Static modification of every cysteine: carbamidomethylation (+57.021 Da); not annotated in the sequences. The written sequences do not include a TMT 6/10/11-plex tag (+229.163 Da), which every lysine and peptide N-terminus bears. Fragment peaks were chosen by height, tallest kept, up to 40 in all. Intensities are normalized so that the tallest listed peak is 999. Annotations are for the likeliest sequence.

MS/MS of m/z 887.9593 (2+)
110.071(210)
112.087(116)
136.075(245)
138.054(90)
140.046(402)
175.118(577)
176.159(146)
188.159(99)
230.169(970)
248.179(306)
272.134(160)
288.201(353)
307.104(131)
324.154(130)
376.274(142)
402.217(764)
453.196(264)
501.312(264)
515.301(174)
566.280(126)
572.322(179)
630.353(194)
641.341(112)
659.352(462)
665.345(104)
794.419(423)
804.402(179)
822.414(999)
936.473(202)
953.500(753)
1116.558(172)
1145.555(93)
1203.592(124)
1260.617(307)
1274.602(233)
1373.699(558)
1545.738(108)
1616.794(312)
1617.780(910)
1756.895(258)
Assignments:
- 112.09: imm R-17
- 136.08: imm Y
- 175.12: y1
- 230.17: tag ion
- 272.13: y2-17
- 324.15: PPE internal
- 402.22: b2
- 453.20: PPEE internal
- 501.31: y4
- 515.30: b3
- 566.28: PPEEI internal
- 572.32: b4
- 630.35: y5
- 641.34: b5-18
- 659.35: b5
- 665.35: PPEEIV internal
- 794.42: a6
- 804.40: b6-18
- 822.41: b6
- 936.47: y8-17
- 953.50: y8
- 1116.56: y9
- 1145.56: b9
- 1203.59: y10
- 1260.62: y11
- 1274.60: b10
- 1373.70: y12
ID: GDLGSYPPEEIVNR, 0.99
Monoisotopic mass: 1773.9100 Da | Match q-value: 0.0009

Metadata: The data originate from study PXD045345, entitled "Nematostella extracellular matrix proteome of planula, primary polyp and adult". This one is from Nematostella vectensis. The study defines the extracellular matrix proteome (matrisome) of the sea anemone Nematostella vectensis and how it changes across life stages. Decellularized mesoglea from planula larvae (3 dpf), primary polyps (10 dpf) and adults was analysed in biological triplicates by TMT9plex quantitative proteomics with high pH fractionation. Experimental condition: material: decellularized mesoglea (extracellular matrix). Cleaved with trypsin. The spectra were recorded on Q Exactive.